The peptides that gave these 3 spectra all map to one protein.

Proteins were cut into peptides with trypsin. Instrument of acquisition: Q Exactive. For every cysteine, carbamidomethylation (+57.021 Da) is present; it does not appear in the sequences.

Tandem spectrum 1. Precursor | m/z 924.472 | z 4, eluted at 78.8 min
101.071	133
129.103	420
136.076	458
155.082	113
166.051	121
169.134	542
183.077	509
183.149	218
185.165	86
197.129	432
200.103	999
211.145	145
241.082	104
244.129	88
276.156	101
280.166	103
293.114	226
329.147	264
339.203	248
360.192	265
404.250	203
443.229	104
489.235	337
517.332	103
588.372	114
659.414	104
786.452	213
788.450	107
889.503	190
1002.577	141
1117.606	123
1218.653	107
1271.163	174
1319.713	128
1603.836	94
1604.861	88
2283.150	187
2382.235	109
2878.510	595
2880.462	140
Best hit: AQEPVYEPLQGTVSSVDKYGNLTTDITEAALKEK (99%)
Assigned peaks:
| m/z | ion |
|---|---|
| 101.071 | immonium Q |
| 129.103 | y1-H2O |
| 136.076 | immonium Y |
| 169.134 | int. PV-CO |
| 183.077 | b2-NH3 |
| 183.149 | int. PL-CO |
| 197.129 | int. PV |
| 200.103 | b2 |
| 211.145 | int. PL |
| 244.129 | int. DK |
| 276.156 | y2 |
| 293.114 | int. YE |
| 329.147 | b3 |
| 339.203 | int. PLQ |
| 360.192 | int. PVY |
| 404.250 | y3 |
| 489.235 | int. EPVY |
| 517.332 | y4 |
| 588.372 | y5 |
| 659.414 | y6 |
| 788.450 | y7 |
| 889.503 | y8 |
| 1002.577 | y9 |
| 1117.606 | y10 |
| 1218.653 | y11 |
| 1319.713 | y12 |
| 1603.836 | y15 |
| 2283.150 | y21 |
| 2382.235 | y22 |
| 2878.510 | y27 |

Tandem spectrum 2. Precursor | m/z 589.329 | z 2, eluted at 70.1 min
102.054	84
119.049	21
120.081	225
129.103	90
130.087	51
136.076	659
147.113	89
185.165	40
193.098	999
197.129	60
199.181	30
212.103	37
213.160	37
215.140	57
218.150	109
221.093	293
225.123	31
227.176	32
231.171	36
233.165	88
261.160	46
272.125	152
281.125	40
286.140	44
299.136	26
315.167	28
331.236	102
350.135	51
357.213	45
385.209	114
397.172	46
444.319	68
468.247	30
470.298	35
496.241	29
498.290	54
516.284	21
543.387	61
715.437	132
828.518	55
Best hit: GYELGDVLLAK (99%)
Assigned peaks:
| m/z | ion |
|---|---|
| 102.054 | immonium E |
| 129.103 | y1-H2O |
| 130.087 | y1-NH3 |
| 136.076 | immonium Y |
| 147.113 | y1 |
| 185.165 | int. VL-CO |
| 193.098 | a2 |
| 199.181 | int. LL-CO |
| 213.160 | int. VL |
| 218.150 | y2 |
| 221.093 | b2 |
| 227.176 | int. LL |
| 272.125 | int. GDV |
| 286.140 | int. LGD |
| 331.236 | y3 |
| 350.135 | b3 |
| 385.209 | int. LGDV |
| 444.319 | y4 |
| 543.387 | y5 |
| 715.437 | y7 |
| 828.518 | y8 |

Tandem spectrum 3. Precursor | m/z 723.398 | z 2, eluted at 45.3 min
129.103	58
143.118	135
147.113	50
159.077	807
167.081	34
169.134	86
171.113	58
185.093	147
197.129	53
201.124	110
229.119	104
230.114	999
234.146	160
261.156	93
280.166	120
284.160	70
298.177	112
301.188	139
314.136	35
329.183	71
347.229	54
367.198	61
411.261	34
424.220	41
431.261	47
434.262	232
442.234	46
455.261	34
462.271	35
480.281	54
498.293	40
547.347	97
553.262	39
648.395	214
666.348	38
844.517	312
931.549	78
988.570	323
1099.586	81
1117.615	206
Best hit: TGAVEGSPVTLSLSK (99%)
Assigned peaks:
| m/z | ion |
|---|---|
| 129.103 | y1-H2O |
| 143.118 | int. AV-CO |
| 147.113 | y1 |
| 159.077 | b2 |
| 167.081 | int. SP-H2O |
| 169.134 | int. PV-CO |
| 171.113 | int. AV |
| 185.093 | int. SP |
| 197.129 | int. PV |
| 201.124 | int. VT |
| 229.119 | int. VE |
| 230.114 | b3 |
| 234.146 | y2 |
| 280.166 | int. PVT-H2O |
| 284.160 | int. SPV |
| 298.177 | int. PVT |
| 301.188 | a4 |
| 329.183 | b4 |
| 347.229 | y3 |
| 411.261 | int. PVTL |
| 434.262 | y4 |
| 498.293 | int. PVTLS |
| 547.347 | y5 |
| 648.395 | y6 |
| 844.517 | y8 |
| 931.549 | y9 |
| 988.570 | y10 |
| 1117.615 | y11 |

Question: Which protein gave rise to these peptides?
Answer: S-adenosyl-l-methionine hydroxide adenosyltransferase C-terminal domain-containing protein (HMPREF9195_00383, A0AA87TH62, Treponema medium).

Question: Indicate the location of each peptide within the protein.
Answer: AQEPVYEPLQGTVSSVDKYGNLTTDITEAALKEK (31-64), GYELGDVLLAK (65-75), TGAVEGSPVTLSLSK (119-133).

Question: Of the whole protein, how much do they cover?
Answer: 60 of its 368 residues (16%).